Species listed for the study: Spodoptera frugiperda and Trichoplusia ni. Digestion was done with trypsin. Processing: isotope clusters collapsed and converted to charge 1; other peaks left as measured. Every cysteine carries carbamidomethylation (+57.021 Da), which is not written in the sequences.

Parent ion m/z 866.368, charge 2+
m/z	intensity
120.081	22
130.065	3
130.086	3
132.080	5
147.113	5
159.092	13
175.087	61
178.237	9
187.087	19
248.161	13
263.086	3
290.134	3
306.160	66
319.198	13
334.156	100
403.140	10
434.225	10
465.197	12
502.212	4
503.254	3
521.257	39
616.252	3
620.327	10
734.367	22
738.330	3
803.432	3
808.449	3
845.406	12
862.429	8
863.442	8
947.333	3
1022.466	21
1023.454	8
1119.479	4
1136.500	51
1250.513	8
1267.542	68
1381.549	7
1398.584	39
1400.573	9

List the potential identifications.
- FWMMNCQNVSDATK	99%

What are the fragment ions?
120.081 is immonium F; 130.086 is y1-NH3+; 147.113 is y1+; 159.092 is immonium W; 248.161 is y2+; 263.086 is internal MM; 306.160 is a2+; 319.198 is y3+; 334.156 is b2+; 403.140 is internal NCQ; 434.225 is y4+; 465.197 is b3+; 502.212 is internal CQNV; 521.257 is y5+; 620.327 is y6+; 734.367 is y7+; 845.406 is y8-NH3+; 862.429 is y8+; 1022.466 is y9+; 1119.479 is y10-NH3+; 1136.500 is y10+; 1250.513 is y11-NH3+; 1267.542 is y11+; 1381.549 is y12-NH3+; 1398.584 is y12+

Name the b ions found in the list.
b2 and b3.

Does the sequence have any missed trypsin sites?
It has none.

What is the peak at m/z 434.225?
The annotation at m/z 434.225 is y4+, which stands for the last 4 residues (DATK), charge 1+.

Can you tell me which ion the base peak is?
m/z 334.156 is due to b2+, that is, the first 2 residues (FW), charge 1+.